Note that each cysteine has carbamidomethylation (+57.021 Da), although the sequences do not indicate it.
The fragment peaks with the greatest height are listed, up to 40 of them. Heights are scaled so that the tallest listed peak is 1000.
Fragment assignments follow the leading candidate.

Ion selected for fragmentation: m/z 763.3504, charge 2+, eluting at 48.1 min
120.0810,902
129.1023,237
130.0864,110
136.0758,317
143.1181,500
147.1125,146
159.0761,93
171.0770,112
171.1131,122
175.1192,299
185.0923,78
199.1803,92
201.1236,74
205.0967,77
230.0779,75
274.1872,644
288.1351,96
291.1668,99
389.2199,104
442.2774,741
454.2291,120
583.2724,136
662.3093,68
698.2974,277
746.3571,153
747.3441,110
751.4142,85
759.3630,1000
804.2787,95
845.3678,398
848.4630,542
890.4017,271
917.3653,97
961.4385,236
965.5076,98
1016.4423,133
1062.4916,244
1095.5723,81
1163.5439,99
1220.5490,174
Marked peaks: y1 at 175.1192; y2 at 274.1872; y6 at 662.3093; y7 at 759.3630; y8 at 890.4017; y9 at 961.4385; y10 at 1062.4916; y11 at 1163.5439; y12 at 1220.5490; b2 at 159.0761; b3-H2O at 288.1351; FG internal at 205.0967; Imm-F at 120.0810
Sequence: SAFGTTAMPGTDDVR (confidence 0.99)
Modifications: none
Precursor error: -1.1 ppm
Protein: Melanophilin (Mlph, Q91V27)
Organism: Mus musculus
Measured neutral mass: 1524.686 Da

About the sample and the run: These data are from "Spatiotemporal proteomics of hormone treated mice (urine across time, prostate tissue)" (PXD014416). The sample is from Mus musculus. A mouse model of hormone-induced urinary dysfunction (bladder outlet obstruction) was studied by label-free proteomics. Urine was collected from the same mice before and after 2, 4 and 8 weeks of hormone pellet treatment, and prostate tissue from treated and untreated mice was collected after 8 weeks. Recorded for this sample: material: prostate; treatment: untreated; time: 8 weeks. The enzyme used for digestion was trypsin. The instrument was Q Exactive, and the fragmentation method was HCD.